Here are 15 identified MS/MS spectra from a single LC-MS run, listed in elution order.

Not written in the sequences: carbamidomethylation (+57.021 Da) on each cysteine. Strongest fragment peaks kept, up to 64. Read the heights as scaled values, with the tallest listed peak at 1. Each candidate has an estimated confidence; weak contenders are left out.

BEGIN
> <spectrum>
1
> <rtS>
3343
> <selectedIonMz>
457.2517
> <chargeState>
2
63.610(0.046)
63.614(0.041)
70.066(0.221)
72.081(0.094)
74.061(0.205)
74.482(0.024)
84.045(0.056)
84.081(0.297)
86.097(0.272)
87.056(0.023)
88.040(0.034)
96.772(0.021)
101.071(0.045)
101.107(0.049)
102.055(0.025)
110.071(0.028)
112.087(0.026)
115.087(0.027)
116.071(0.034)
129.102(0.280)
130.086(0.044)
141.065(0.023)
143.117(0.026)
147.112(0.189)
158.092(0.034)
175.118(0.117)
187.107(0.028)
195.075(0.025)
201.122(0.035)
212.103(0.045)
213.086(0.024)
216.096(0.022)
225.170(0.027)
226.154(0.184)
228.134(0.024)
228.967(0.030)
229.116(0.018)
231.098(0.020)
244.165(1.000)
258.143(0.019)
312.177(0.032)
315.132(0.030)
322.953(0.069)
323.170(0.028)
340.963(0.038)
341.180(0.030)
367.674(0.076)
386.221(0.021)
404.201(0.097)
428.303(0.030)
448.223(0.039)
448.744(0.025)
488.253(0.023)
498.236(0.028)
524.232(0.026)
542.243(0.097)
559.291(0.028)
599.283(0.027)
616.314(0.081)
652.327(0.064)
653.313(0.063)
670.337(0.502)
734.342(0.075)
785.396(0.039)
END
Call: KPDLTDPK
Conf.: 0.98
Close rivals: none found
Peak labels: {"y1": 147.112, "y2": 244.165, "y7": 785.396, "b2": 226.154, "b3": 341.180, "b6": 670.337, "y1-H2O": 129.102, "y1-NH3": 130.086, "b3-H2O": 323.170, "b6-H2O": 652.327, "b6-NH3": 653.313, "a1": 101.107, "internal DL-CO": 201.122, "internal PD": 213.086, "internal DL": 229.116, "internal PDLTD": 542.243, "immonium P": 70.066, "immonium T": 74.061, "immonium K-NH3": 84.081, "immonium L/I": 86.097, "immonium D": 88.040}

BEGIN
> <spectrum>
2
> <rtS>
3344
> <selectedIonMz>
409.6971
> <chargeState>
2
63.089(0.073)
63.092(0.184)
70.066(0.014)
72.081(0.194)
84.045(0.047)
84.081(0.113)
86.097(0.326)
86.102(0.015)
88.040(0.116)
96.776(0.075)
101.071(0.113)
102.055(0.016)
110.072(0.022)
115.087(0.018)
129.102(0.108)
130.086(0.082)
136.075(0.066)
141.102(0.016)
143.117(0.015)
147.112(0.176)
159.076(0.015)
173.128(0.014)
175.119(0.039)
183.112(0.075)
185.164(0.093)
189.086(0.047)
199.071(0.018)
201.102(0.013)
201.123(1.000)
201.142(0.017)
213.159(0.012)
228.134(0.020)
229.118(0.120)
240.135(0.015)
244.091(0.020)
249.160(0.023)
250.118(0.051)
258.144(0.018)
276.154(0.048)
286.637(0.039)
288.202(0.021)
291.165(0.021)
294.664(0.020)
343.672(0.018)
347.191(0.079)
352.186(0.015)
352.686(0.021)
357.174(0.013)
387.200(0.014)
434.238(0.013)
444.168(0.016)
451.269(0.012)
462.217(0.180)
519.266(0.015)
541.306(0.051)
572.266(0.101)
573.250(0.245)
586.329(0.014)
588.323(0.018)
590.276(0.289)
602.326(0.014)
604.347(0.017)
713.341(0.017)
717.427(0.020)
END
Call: DLQDAEK
Conf.: 0.99
Close rivals: none found
Peak labels: {"y1": 147.112, "y2": 276.154, "y3": 347.191, "y4": 462.217, "y5": 590.276, "y6++": 352.186, "b2": 229.118, "b3": 357.174, "y1-H2O": 129.102, "y1-NH3": 130.086, "y2-H2O": 258.144, "y5-H2O": 572.266, "y5-NH3": 573.250, "y5-H2O++": 286.637, "y6-NH3++": 343.672, "a1": 88.040, "a2": 201.123, "internal QD": 244.091, "internal QDAE": 444.168, "immonium E-H2O": 84.045, "immonium K-NH3": 84.081, "immonium L/I": 86.097, "immonium Q": 101.071, "immonium E": 102.055}

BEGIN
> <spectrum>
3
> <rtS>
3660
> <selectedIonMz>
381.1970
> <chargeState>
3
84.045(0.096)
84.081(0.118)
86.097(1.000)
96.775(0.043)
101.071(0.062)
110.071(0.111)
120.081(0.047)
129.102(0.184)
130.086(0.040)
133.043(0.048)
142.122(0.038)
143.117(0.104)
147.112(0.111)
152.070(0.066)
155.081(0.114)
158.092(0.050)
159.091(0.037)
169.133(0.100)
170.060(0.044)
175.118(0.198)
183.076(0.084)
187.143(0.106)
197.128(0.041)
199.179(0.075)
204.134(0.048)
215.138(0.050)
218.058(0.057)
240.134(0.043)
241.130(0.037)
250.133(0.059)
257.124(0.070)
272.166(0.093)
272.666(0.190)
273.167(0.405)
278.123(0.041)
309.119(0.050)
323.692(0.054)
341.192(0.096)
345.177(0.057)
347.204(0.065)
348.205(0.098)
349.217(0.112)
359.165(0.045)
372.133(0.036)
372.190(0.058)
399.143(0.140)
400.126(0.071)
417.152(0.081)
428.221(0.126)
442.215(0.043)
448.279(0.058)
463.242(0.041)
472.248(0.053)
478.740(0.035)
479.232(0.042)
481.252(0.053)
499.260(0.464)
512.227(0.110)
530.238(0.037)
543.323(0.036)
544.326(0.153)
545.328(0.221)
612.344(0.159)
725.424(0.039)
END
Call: QAGCLIASHGK
Conf.: 0.99
Close rivals: none found
Peak labels: {"y1": 147.112, "y2": 204.134, "y3": 341.192, "y4": 428.221, "y5": 499.260, "y5++": 250.133, "y6": 612.344, "y7": 725.424, "b3": 257.124, "b4": 417.152, "b5": 530.238, "y1-H2O": 129.102, "y1-NH3": 130.086, "y5-H2O": 481.252, "y5-H2O++": 241.130, "b2-NH3": 183.076, "b4-H2O": 399.143, "b4-NH3": 400.126, "b5-H2O": 512.227, "a1": 101.071, "internal GC": 218.058, "immonium Q-NH3": 84.045, "immonium K-NH3": 84.081, "immonium L/I": 86.097, "immonium H": 110.071, "immonium C(cam)": 133.043}

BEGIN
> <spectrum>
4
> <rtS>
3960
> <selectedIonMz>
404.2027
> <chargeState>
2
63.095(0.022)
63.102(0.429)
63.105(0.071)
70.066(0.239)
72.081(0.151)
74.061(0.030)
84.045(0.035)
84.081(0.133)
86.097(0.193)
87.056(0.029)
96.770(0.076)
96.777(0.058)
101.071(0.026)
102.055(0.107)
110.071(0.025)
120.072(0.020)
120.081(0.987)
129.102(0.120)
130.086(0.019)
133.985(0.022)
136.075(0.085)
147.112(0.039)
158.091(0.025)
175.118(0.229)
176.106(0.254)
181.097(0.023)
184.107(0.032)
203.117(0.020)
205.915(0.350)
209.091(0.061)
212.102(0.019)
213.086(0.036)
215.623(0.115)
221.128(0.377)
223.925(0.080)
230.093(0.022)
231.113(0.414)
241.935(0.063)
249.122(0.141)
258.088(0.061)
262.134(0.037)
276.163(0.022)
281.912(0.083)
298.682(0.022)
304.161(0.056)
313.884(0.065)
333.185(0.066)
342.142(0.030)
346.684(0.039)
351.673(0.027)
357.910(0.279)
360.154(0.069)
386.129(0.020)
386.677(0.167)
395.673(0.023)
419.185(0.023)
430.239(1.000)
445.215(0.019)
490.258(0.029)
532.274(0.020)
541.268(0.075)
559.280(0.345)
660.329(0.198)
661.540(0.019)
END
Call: FTEPGTR
Conf.: 0.99
Close rivals: none found
Peak labels: {"y1": 175.118, "y2": 276.163, "y3": 333.185, "y4": 430.239, "y4++": 215.623, "y5": 559.280, "y6": 660.329, "b2": 249.122, "y1-NH3": 158.091, "y5-H2O": 541.268, "b2-H2O": 231.113, "b3-H2O": 360.154, "a2": 221.128, "immonium P": 70.066, "immonium T": 74.061, "immonium E-H2O": 84.045, "immonium E": 102.055, "immonium F": 120.081}

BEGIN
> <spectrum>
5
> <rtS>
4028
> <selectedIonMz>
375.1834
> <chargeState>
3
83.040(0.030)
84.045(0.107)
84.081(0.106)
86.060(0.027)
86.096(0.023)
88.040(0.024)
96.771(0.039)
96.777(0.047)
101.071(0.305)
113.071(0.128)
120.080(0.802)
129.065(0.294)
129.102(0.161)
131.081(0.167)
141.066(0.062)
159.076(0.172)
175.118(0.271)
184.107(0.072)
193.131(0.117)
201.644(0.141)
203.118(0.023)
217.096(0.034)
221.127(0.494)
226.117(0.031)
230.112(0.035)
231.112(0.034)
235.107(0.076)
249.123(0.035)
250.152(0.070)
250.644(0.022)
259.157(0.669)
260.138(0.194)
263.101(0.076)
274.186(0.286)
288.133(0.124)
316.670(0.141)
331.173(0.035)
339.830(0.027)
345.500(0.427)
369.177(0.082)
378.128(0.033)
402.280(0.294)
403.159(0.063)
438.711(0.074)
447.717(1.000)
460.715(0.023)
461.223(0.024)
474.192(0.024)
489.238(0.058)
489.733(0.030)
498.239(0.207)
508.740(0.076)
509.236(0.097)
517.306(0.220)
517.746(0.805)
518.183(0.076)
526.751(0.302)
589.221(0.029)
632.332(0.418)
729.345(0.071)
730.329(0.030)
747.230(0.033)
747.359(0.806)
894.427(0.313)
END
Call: AGTFDDDKVR
Conf.: 0.99
Close rivals: none found
Peak labels: {"y1": 175.118, "y2": 274.186, "y3": 402.280, "y3++": 201.644, "y4": 517.306, "y4++": 259.157, "y5": 632.332, "y5++": 316.670, "y6": 747.359, "y7": 894.427, "y7++": 447.717, "y8++": 498.239, "y9++": 526.751, "b2": 129.065, "b3": 230.112, "y3-NH3++": 193.131, "y4-H2O++": 250.152, "y4-NH3++": 250.644, "y6-H2O": 729.345, "y6-NH3": 730.329, "y7-H2O++": 438.711, "y8-H2O++": 489.238, "y9-H2O++": 517.746, "b5-H2O": 474.192, "b6-H2O": 589.221, "a2": 101.071, "precursor-H2O+++": 369.177, "internal GT-CO": 131.081, "internal GT-H2O": 141.066, "internal GT": 159.076, "internal TF-CO": 221.127, "internal TF-H2O": 231.112, "internal FD-CO": 235.107, "internal TF": 249.123, "internal FD": 263.101, "internal FDD": 378.128, "immonium K-NH3": 84.081, "immonium D": 88.040, "immonium F": 120.080}

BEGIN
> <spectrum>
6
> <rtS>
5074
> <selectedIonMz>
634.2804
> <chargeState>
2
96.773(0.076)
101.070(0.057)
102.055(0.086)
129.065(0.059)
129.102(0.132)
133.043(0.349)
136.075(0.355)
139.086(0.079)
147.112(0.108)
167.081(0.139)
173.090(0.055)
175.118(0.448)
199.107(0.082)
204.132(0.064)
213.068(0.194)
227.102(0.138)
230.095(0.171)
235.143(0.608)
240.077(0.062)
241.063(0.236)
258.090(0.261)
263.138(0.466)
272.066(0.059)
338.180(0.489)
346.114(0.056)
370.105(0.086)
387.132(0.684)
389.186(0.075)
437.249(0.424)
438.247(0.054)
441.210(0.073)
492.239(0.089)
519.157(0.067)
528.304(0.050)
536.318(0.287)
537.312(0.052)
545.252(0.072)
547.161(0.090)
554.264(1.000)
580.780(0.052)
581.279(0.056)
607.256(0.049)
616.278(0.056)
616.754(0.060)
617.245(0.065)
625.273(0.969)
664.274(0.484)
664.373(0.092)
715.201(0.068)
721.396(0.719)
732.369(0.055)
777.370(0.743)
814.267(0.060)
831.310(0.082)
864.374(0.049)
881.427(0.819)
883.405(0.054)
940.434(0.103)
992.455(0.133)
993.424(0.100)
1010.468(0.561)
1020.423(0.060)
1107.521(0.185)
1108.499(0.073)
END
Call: CPECGQVVYR
Conf.: 0.99
Close rivals: none found
Peak labels: {"y1": 175.118, "y2": 338.180, "y3": 437.249, "y4": 536.318, "y5": 664.373, "y6": 721.396, "y7": 881.427, "y8": 1010.468, "y9": 1107.521, "y9++": 554.264, "b2": 258.090, "b3": 387.132, "b4": 547.161, "b7": 831.310, "y8-H2O": 992.455, "b2-H2O": 240.077, "a1": 133.043, "a2": 230.095, "precursor-H2O++": 625.273, "internal PE-CO": 199.107, "internal PE": 227.102, "internal VY-CO": 235.143, "internal VY": 263.138, "internal CGQ": 346.114, "immonium Q": 101.070, "immonium E": 102.055, "immonium Y": 136.075}

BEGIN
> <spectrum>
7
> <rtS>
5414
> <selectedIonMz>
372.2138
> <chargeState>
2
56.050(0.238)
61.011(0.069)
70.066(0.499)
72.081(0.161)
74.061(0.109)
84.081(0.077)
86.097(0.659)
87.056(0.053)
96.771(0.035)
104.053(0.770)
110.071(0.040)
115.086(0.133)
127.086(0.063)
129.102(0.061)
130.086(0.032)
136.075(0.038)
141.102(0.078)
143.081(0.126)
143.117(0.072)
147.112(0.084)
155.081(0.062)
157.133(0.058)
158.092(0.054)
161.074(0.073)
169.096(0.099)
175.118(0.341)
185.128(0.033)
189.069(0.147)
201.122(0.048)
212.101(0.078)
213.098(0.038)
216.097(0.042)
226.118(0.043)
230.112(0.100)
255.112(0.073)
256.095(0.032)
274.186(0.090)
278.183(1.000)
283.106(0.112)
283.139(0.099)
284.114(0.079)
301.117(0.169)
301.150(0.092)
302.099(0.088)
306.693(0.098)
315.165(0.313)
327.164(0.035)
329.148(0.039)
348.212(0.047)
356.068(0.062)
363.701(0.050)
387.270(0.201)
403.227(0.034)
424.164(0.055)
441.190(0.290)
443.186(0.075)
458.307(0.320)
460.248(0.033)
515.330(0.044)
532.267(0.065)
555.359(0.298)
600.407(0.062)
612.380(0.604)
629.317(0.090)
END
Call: MGPALVR
Conf.: 0.99
Close rivals: none found
Peak labels: {"y1": 175.118, "y2": 274.186, "y3": 387.270, "y4": 458.307, "y5": 555.359, "y5++": 278.183, "y6": 612.380, "y6++": 306.693, "b2": 189.069, "y1-NH3": 158.092, "a2": 161.074, "precursor-NH3++": 363.701, "internal GP-CO": 127.086, "internal PA-CO": 141.102, "internal GP": 155.081, "internal AL-CO": 157.133, "internal PA": 169.096, "internal AL": 185.128, "internal GPA": 226.118, "immonium P": 70.066, "immonium V": 72.081, "immonium L/I": 86.097, "immonium M": 104.053}

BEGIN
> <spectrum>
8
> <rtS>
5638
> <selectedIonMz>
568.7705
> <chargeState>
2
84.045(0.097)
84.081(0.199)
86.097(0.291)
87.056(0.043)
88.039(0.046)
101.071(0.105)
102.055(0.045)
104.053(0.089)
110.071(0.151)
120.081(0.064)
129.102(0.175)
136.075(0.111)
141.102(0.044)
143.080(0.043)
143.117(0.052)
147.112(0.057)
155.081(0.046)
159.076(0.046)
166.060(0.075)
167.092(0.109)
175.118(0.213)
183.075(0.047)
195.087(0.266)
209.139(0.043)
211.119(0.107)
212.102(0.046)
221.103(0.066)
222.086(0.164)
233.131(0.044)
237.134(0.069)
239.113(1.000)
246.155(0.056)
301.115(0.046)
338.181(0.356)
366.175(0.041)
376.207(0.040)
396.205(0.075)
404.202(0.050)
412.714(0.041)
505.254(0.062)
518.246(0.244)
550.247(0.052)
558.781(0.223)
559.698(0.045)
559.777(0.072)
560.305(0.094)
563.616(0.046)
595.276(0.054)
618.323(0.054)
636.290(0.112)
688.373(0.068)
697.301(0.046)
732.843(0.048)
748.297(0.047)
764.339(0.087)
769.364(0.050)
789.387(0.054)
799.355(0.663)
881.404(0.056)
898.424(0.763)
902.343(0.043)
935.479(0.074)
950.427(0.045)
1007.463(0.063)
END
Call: THVYMCGLR
Conf.: 0.99
Close rivals: none found
Peak labels: {"y1": 175.118, "y4": 505.254, "y5": 636.290, "y6": 799.355, "y7": 898.424, "y8++": 518.246, "b2": 239.113, "b3": 338.181, "y7-NH3": 881.404, "b2-H2O": 221.103, "a2": 211.119, "internal HV-CO": 209.139, "internal HV": 237.134, "immonium L/I": 86.097, "immonium M": 104.053, "immonium H": 110.071, "immonium Y": 136.075}

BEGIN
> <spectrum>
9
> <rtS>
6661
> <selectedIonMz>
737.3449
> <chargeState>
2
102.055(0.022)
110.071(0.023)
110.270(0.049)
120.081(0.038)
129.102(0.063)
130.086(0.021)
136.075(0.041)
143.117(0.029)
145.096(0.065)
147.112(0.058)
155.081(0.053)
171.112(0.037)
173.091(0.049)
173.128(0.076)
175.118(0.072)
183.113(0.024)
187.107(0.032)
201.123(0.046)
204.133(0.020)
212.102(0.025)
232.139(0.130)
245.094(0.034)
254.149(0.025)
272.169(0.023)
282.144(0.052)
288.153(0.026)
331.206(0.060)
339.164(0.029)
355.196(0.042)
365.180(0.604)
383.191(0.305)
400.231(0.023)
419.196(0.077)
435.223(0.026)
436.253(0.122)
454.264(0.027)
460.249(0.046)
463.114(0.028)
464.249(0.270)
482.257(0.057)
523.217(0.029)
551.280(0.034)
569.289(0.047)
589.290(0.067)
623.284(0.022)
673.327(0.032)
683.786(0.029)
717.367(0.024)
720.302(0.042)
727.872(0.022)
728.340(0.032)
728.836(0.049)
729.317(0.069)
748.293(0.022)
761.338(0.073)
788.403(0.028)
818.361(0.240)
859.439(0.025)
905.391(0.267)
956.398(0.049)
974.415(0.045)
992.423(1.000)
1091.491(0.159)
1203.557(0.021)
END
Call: (pyro)-QVATVSSGGDEEVGR
Conf.: 0.99
Close rivals: none found
Peak labels: {"y1": 175.118, "y2": 232.139, "y3": 331.206, "y4": 460.249, "y5": 589.290, "y7": 761.338, "y8": 818.361, "y9": 905.391, "y10": 992.423, "y11": 1091.491, "b3": 282.144, "b4": 383.191, "b5": 482.257, "b6": 569.289, "y10-H2O": 974.415, "y13-H2O++": 623.284, "b4-H2O": 365.180, "b5-H2O": 464.249, "b6-H2O": 551.280, "a2": 183.113, "a3": 254.149, "a4": 355.196, "a5": 454.264, "precursor-H2O++": 728.340, "internal VA-CO": 143.117, "internal AT-CO": 145.096, "internal AT-H2O": 155.081, "internal VA": 171.112, "internal AT": 173.091, "internal TV-CO": 173.128, "internal VS": 187.107, "internal TV": 201.123, "internal TVS": 288.153, "immonium E": 102.055, "precursor-H2O++ 13C": 728.836}

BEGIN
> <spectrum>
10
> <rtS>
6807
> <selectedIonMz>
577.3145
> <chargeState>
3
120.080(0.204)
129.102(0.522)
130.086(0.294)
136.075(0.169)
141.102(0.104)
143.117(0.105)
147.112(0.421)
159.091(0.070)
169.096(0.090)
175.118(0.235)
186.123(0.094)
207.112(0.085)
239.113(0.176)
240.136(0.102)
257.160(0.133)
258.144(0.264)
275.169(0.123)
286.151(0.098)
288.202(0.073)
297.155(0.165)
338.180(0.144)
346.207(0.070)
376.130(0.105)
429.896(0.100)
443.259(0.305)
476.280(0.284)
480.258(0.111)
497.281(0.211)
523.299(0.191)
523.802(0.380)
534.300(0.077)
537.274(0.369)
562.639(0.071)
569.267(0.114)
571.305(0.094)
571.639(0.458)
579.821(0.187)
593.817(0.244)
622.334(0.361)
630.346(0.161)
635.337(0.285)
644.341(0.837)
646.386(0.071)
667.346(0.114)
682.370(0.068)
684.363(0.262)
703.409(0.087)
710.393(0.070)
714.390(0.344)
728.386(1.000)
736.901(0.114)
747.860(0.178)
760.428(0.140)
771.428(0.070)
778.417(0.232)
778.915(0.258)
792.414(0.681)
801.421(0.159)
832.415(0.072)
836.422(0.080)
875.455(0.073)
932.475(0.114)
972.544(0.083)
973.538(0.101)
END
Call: RREEIFQNLTPAQK
Conf.: 0.99
Close rivals: none found
Peak labels: {"y1": 147.112, "y2": 275.169, "y3": 346.207, "y4": 443.259, "y7": 771.428, "b4++": 286.151, "b7++": 480.258, "b8++": 537.274, "b9++": 593.817, "b10++": 644.341, "b12++": 728.386, "b13++": 792.414, "y1-H2O": 129.102, "y1-NH3": 130.086, "y2-H2O": 257.160, "y2-NH3": 258.144, "y13-H2O++": 778.417, "b5-NH3": 667.346, "b10-H2O++": 635.337, "precursor-NH3+++": 571.639, "internal PA-CO": 141.102, "internal PA": 169.096, "internal PAQ": 297.155, "immonium F": 120.080, "y13-H2O++ 13C": 778.915}

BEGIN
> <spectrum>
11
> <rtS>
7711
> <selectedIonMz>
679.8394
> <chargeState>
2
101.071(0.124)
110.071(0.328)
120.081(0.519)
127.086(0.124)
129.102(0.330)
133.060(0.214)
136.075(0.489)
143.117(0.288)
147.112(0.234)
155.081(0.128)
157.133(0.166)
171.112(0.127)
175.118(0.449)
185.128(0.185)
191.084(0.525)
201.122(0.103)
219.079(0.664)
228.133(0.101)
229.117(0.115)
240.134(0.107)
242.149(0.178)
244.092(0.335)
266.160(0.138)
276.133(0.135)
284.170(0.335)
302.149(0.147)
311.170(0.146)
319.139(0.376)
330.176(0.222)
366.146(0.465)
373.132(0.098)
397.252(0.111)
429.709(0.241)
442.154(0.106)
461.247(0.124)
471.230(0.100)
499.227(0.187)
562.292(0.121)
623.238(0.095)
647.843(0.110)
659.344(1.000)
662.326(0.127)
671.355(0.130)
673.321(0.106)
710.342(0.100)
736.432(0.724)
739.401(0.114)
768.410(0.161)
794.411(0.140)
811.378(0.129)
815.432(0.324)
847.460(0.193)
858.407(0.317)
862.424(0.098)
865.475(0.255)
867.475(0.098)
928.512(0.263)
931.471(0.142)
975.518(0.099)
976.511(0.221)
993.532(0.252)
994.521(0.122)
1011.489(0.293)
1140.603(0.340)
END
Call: M(ox)AFQEPELLHK
Conf.: 0.99
Close rivals: none found
Peak labels: {"y1": 147.112, "y2": 284.170, "y3": 397.252, "y6": 736.432, "y7": 865.475, "y8": 993.532, "y9": 1140.603, "b2": 219.079, "b3": 366.146, "y1-H2O": 129.102, "y2-H2O": 266.160, "y7-H2O": 847.460, "y8-H2O": 975.518, "y8-NH3": 976.511, "y9-NH3++": 562.292, "b2-CH4SO": 155.081, "b3-CH4SO": 302.149, "a2": 191.084, "precursor-CH4SO++": 647.843, "immonium Q": 101.071, "immonium H": 110.071, "immonium F": 120.081}

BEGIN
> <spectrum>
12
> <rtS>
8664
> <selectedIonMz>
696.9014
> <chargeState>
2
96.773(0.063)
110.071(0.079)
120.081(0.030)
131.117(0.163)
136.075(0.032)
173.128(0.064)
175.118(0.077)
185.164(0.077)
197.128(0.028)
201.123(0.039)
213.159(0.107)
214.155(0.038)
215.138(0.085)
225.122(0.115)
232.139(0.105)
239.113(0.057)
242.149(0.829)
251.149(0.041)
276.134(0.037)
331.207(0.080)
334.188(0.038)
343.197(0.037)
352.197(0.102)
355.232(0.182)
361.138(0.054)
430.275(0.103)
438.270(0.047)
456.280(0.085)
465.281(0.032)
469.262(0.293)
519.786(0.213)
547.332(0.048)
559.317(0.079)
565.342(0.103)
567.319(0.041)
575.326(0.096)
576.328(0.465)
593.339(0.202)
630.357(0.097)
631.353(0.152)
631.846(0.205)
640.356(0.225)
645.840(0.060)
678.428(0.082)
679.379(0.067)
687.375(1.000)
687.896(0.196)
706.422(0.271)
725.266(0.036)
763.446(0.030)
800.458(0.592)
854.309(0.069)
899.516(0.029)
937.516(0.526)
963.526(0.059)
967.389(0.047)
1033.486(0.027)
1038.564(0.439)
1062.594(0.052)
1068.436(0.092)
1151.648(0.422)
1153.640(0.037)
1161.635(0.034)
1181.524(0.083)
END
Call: IQLTHLGADVIGR
Conf.: 0.95
Close rivals: none found
Peak labels: {"y1": 175.118, "y2": 232.139, "y5": 559.317, "y6": 630.357, "y7": 687.375, "y8": 800.458, "y9": 937.516, "y9++": 469.262, "y10": 1038.564, "y10++": 519.786, "y11": 1151.648, "y11++": 576.328, "y12++": 640.356, "b2": 242.149, "b3": 355.232, "b4": 456.280, "b5": 593.339, "b6": 706.422, "b7": 763.446, "y11-H2O++": 567.319, "y12-H2O++": 631.353, "y12-NH3++": 631.846, "b2-NH3": 225.122, "b4-H2O": 438.270, "b5-H2O": 575.326, "a2": 214.155, "a5": 565.342, "a6": 678.428, "precursor-H2O++": 687.896, "internal LT-H2O": 197.128, "internal LT": 215.138, "internal TH": 239.113, "internal HL": 251.149, "internal LTH-H2O": 334.188, "internal QLT": 343.197, "internal LTH": 352.197, "internal LTHL": 465.281, "immonium H": 110.071}
Probable co-eluting peptide: IVITLECTECR/2 at m/z 697.34, with b2 213.159, y5 725.266, y6 854.309, y7 967.389, y8 1068.436, y9 1181.524

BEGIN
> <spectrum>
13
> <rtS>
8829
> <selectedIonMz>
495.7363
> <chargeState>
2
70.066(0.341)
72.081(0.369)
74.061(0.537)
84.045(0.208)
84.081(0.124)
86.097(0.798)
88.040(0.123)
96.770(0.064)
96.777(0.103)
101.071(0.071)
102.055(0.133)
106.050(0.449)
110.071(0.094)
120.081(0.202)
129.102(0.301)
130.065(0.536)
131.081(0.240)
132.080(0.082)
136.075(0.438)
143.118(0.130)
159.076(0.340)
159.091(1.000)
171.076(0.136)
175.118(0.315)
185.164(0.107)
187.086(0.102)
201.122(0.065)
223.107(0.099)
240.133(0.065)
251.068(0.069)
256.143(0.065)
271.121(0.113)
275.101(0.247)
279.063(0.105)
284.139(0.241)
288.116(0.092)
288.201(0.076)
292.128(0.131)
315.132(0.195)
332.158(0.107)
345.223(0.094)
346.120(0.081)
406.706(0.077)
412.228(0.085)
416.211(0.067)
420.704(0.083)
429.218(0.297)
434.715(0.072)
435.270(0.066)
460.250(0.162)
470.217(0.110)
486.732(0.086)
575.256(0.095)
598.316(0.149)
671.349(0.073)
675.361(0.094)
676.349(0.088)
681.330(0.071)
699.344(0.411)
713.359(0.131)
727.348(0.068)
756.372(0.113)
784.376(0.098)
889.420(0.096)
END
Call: TGEKPWWS
Conf.: 0.99
Close rivals: none found
Peak labels: {"y1": 106.050, "y2": 292.128, "y4": 575.256, "y7": 889.420, "b2": 159.076, "b3": 288.116, "b4": 416.211, "b6": 699.344, "y1-H2O": 88.040, "b6-H2O": 681.330, "a1": 74.061, "a2": 131.081, "a6": 671.349, "precursor-H2O++": 486.732, "internal PWW": 470.217, "immonium P": 70.066, "immonium E-H2O": 84.045, "immonium K-NH3": 84.081, "immonium E": 102.055, "immonium W": 159.091}

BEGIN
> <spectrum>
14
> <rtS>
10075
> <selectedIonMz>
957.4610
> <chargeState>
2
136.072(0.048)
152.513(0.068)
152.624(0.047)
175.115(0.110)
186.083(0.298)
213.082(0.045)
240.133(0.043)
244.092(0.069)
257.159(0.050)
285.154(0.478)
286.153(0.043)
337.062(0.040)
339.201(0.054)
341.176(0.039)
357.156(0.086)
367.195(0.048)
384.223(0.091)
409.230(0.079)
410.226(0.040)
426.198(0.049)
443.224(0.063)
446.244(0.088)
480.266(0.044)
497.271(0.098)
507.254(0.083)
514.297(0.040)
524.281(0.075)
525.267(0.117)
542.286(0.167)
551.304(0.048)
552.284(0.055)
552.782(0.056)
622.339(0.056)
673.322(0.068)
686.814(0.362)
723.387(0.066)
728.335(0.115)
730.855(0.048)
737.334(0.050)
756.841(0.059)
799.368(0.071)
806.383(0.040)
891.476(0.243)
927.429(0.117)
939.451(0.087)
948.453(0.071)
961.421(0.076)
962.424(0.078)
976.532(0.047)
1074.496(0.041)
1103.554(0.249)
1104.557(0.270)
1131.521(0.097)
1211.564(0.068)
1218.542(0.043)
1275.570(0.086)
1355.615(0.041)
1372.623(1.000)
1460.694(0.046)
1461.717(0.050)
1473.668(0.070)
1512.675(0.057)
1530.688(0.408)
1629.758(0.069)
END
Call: ANVVGTPGSGFGAAGEGYFR
Conf.: 0.99
Close rivals: none found
Peak labels: {"y6": 728.335, "y7": 799.368, "y9": 927.429, "y10": 1074.496, "y11": 1131.521, "y12": 1218.542, "y13": 1275.570, "y14++": 686.814, "y15": 1473.668, "y15++": 737.334, "y16": 1530.688, "y17": 1629.758, "b3": 285.154, "b4": 384.223, "b6": 542.286, "y16-H2O": 1512.675, "y16-H2O++": 756.841, "y17-H2O++": 806.383, "b4-NH3": 367.195, "b6-H2O": 524.281, "b6-NH3": 525.267, "b16-NH3": 1355.615, "a3": 257.159, "a6": 514.297, "precursor-H2O++": 948.453, "internal GEG": 244.092}

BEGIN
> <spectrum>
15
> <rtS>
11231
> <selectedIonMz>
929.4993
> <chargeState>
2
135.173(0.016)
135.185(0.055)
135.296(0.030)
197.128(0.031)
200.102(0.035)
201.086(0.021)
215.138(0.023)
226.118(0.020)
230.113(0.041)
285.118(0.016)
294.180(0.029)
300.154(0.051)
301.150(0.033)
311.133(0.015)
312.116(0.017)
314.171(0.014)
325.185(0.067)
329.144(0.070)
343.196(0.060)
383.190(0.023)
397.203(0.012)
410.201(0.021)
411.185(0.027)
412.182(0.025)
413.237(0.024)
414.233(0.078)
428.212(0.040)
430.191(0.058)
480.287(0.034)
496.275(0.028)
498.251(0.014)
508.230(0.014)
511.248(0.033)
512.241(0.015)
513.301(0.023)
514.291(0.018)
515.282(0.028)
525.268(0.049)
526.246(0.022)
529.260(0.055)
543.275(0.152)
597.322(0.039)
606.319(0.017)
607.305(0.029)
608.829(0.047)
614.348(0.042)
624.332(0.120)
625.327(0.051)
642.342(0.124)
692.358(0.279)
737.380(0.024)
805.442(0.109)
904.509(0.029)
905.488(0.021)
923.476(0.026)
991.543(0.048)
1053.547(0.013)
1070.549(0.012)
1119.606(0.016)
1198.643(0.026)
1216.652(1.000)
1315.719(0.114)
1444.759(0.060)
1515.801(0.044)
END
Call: LTQAEVPQSVLPDSVFK
Conf.: 0.99
Close rivals: none found
Peak labels: {"y2": 294.180, "y6": 692.358, "y7": 805.442, "y8": 904.509, "y9": 991.543, "y9++": 496.275, "y10": 1119.606, "y11": 1216.652, "y11++": 608.829, "y12": 1315.719, "y13": 1444.759, "y14": 1515.801, "b2": 215.138, "b3": 343.196, "b4": 414.233, "b5": 543.275, "b6": 642.342, "b10": 1053.547, "y11-H2O": 1198.643, "b2-H2O": 197.128, "b3-H2O": 325.185, "b4-NH3": 397.203, "b5-H2O": 525.268, "b5-NH3": 526.246, "b6-H2O": 624.332, "a5": 515.282, "a6": 614.348, "internal QA": 200.102, "internal AE": 201.086, "internal PQ": 226.118, "internal TQ": 230.113, "internal AEV": 300.154, "internal TQA": 301.150, "internal QAE-H2O": 311.133, "internal QAE": 329.144, "internal QAEV": 428.212, "internal TQAE": 430.191}

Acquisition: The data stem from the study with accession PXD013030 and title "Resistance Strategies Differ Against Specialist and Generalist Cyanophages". Recorded for this sample: organism: Synechococcus; treatment: cyanophage infection. Protein digestion was performed with trypsin. The fragmentation method was HCD, and the measurements were made on Q Exactive.